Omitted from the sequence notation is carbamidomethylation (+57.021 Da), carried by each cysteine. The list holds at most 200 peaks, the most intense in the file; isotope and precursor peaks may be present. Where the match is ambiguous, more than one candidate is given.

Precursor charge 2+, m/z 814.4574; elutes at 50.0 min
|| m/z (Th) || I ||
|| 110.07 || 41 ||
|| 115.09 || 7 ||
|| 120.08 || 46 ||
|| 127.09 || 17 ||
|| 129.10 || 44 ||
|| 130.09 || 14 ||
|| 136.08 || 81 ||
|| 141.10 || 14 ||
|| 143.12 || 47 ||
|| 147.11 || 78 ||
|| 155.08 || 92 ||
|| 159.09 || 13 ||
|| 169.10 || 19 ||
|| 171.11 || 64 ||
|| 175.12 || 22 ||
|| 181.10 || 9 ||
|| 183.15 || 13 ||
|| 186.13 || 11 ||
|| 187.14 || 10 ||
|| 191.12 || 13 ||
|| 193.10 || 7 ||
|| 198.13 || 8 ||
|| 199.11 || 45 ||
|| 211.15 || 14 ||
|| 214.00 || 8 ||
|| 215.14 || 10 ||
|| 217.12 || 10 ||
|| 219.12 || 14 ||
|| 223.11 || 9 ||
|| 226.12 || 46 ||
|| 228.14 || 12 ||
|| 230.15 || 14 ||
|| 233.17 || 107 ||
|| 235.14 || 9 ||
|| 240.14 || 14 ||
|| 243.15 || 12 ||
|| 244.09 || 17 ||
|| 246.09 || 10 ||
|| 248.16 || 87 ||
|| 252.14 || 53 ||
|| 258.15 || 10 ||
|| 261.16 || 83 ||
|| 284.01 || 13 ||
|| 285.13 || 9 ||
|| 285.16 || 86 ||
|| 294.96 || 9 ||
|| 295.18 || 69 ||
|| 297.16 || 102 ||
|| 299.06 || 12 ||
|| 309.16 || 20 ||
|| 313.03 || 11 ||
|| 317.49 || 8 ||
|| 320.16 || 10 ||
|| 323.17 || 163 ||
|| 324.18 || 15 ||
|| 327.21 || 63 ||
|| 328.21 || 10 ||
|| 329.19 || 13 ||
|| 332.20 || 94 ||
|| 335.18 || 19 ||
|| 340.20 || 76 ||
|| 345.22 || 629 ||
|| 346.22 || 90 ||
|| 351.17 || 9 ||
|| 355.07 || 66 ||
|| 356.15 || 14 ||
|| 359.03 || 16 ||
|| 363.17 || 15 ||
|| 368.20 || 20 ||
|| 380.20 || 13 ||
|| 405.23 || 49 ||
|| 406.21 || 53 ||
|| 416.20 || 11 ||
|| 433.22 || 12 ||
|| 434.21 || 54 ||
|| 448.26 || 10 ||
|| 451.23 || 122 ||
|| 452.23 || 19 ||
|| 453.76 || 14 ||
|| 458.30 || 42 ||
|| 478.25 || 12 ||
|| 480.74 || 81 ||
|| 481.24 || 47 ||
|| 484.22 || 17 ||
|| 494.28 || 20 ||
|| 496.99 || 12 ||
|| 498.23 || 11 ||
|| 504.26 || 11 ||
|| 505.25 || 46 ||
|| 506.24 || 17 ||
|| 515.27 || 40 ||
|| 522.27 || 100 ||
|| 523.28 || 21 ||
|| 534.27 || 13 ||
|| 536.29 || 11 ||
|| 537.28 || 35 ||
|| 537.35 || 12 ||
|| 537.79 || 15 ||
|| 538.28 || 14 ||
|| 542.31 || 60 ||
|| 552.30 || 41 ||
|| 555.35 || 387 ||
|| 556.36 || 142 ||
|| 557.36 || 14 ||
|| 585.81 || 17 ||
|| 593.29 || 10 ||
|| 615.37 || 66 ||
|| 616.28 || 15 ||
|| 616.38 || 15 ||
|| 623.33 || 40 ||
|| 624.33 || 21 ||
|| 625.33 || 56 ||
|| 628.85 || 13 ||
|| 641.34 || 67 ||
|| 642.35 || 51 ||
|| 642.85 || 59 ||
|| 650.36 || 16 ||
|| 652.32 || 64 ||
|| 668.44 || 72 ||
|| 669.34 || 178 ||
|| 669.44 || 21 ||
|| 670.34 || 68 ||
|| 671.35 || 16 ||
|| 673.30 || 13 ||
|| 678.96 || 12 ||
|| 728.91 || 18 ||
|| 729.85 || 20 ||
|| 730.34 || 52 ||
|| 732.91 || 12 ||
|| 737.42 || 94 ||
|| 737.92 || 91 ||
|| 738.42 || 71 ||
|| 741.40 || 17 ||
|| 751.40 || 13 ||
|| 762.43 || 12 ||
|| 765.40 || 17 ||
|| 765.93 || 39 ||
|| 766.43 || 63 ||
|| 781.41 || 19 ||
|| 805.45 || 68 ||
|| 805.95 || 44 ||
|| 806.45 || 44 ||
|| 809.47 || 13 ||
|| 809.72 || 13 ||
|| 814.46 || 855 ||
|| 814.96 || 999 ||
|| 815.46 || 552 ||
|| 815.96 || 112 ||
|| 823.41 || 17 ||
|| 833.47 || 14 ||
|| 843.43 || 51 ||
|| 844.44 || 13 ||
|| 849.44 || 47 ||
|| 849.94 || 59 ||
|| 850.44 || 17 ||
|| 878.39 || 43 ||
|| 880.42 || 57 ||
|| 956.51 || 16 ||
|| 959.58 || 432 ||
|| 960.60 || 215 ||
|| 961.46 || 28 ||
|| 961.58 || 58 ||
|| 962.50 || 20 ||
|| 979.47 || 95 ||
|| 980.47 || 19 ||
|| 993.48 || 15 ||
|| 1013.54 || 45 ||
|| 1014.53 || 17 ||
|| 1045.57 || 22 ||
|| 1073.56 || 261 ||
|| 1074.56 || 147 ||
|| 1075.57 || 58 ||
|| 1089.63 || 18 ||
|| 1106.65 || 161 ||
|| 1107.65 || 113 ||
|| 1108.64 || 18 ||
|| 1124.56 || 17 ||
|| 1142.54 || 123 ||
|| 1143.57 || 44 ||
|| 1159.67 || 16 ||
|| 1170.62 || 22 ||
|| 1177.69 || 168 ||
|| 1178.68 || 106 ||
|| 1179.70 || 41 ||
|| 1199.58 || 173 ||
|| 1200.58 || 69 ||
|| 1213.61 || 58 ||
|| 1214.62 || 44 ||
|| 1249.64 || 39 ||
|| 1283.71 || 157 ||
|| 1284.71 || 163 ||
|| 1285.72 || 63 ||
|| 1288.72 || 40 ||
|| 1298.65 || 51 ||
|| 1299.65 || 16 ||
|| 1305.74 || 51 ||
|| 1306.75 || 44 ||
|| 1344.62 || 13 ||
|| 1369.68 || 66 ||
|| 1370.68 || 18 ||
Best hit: PGPAQAFPGHLPLPTK, firm, 99%
Mods: none
Monoisotopic mass: 1626.8882 Da
Error: +7.4 ppm
Share of listed intensity explained: 71%
Cleavages seen: 14 of 15
Source protein: Myosin light chain kinase 3 (MYLK3, Q32MK0)
Protein positions: 230-245
Marked peaks:
* 147.11 = y1
* 248.16 = y2
* 345.22 = y3
* 458.30 = y4
* 555.35 = y5
* 668.44 = y6
* 959.58 = y9
* 1106.65 = y10
* 1177.69 = y11
* 1305.74 = y12
* 737.42 = y14++
* 765.93 = y15++
* 155.08 = b2
* 252.14 = b3
* 323.17 = b4
* 451.23 = b5
* 522.27 = b6
* 669.34 = b7
* 823.41 = b9
* 480.74 = b10++
* 1073.56 = b11
* 537.28 = b11++
* 1170.62 = b12
* 585.81 = b12++
* 1283.71 = b13
* 741.40 = b15++
* 129.10 = y1-H2O
* 130.09 = y1-NH3
* 230.15 = y2-H2O
* 327.21 = y3-H2O
* 1089.63 = y10-NH3
* 1159.67 = y11-H2O
* 1288.72 = y12-NH3
* 728.91 = y14-NH3++
* 433.22 = b5-H2O
* 434.21 = b5-NH3
* 504.26 = b6-H2O
* 505.25 = b6-NH3
* 652.32 = b7-NH3
* 127.09 = a2
* 295.18 = a4
* 494.28 = a6
* 641.34 = a7
* 1045.57 = a11
* 805.45 = p-H2O++
* 814.46 = p++
* 141.10 = internal PA-CO
* 169.10 = internal PA
* 171.11 = internal PT-CO
* 181.10 = internal PT-H2O
* 183.15 = internal LP-CO
* 191.12 = internal AF-CO
* 199.11 = internal PT
* 211.15 = internal LP
* 219.12 = internal AF
* 226.12 = internal GPA
* 297.16 = internal PAQ
* 368.20 = internal PAQA
* 405.23 = internal PGHL
* 515.27 = internal PAQAF
* 110.07 = immonium H
* 120.08 = immonium F
* 324.18 = b4 isotope
* 328.21 = y3-H2O isotope
* 346.22 = y3 isotope
* 452.23 = b5 isotope
* 481.24 = b10++ isotope
* 537.79 = b11++ isotope
* 556.36 = y5 isotope
* 557.36 = y5 2nd isotope
* 669.44 = y6 isotope
* 670.34 = b7 isotope
* 671.35 = b7 2nd isotope
* 737.92 = y14++ isotope
* 738.42 = y14++ 2nd isotope
* 805.95 = p-H2O++ isotope
* 806.45 = p-H2O++ 2nd isotope
* 814.96 = p++ isotope
* 815.46 = p++ 2nd isotope
* 815.96 = p++ 3rd isotope
* 1074.56 = b11 isotope
* 1075.57 = b11 2nd isotope
* 1107.65 = y10 isotope
* 1178.68 = y11 isotope
* 1284.71 = b13 isotope
* 1285.72 = b13 2nd isotope
* 1306.75 = y12 isotope

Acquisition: This one is from Homo sapiens. The data were collected using HCD fragmentation.